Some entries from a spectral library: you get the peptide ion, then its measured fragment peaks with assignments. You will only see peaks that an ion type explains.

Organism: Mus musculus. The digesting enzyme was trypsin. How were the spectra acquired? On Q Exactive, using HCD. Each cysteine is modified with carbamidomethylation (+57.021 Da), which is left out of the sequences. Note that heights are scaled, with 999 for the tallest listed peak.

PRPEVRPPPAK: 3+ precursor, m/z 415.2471
102.054   63 E immonium
112.086   70 R-NH3 immonium
129.101   999 y1-H2O
130.085   859 y1-NH3
147.112   682 y1
201.122   85 y2-NH3
237.133   91 b2-NH3
254.159   417 b2
255.159   81 y5^2+
315.201   65 y3
359.700   85 b6-NH3^2+
363.199   57 internal PPPA
368.214   379 b6^2+
382.740   141 y7^2+
408.226   153 b7-NH3^2+
412.252   84 y4
452.258   84 a4
465.265   82 b8^2+
480.253   252 b4
495.786   61 y9^2+
509.304   101 y5
513.795   134 b9^2+
549.310   712 b10^2+
Reliability: secure

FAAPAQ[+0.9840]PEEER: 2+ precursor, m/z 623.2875
102.054   389 E immonium
112.086   220 R-NH3 immonium
120.080   629 F immonium
158.091   85 y1-NH3
175.118   993 y1
191.116   349 a2
219.111   762 b2
240.132   87 internal AAP
298.138   141 internal PAQ[+0.9840]
304.160   304 y2
478.714   584 y8^2+
659.293   999 y5
788.329   366 y6
859.372   304 y7
956.424   894 y8
1027.462   86 y9
Reliability: secure

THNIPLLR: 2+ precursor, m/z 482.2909
70.065   148 P immonium
74.060   57 a1
86.096   486 L/I immonium
87.055   48 N immonium
110.071   327 H immonium
158.091   38 y1-NH3
175.118   287 y1
183.148   55 internal IP-CO
211.118   105 a2
211.143   87 internal IP
221.102   70 b2-H2O
239.112   850 b2
271.175   67 y2-NH3
288.201   38 y2
324.226   50 internal IPL
335.144   55 b3-H2O
353.154   270 b3
365.190   35 internal HNI
423.252   36 y7-NH3^2+
431.764   258 y7^2+
466.237   60 b4
498.337   601 y4
611.420   284 y5
708.435   87 y6-NH3
725.462   999 y6
Reliability: secure